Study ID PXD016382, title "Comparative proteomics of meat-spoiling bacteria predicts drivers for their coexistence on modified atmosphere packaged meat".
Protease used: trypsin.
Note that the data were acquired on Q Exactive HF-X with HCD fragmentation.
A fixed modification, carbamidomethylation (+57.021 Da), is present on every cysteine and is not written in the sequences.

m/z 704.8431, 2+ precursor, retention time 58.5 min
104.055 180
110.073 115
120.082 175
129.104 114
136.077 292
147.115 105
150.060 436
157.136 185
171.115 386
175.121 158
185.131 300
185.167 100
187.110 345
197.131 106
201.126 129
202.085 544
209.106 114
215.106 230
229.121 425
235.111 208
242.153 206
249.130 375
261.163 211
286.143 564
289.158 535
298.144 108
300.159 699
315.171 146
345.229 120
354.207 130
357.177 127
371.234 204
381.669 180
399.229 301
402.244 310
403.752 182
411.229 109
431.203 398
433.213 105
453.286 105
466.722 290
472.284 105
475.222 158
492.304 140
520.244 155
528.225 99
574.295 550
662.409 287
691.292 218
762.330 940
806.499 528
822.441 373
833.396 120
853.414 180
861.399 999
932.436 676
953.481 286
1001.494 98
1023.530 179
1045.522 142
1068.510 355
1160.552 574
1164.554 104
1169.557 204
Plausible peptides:
1. AHGFDYAVALDVM (near certain, 99%)
Modifications: none; Chemical formula: C64H93N15O19S; Precursor mass error: +15.9 ppm; Explained intensity: 42%; Bonds covered: 9 of 12; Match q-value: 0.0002; Organism: Carnobacterium maltaromaticum
Peak assignments:
- 861.399: b8
- 762.330: b7
- 300.159: internal ALD
- 932.436: b9
- 1160.552: b11
- 150.060: y1
- 431.203: b8^2
- 249.130: y2
- 399.229: internal VALD
- 136.077: immonium Y
- 466.722: b9^2
- 691.292: b6
- 242.153: internal AVA
- 104.055: immonium M
- 381.669: b7^2
- 120.082: immonium F
- 1045.522: b10
- 110.073: immonium H
- 209.106: b2
- 528.225: b5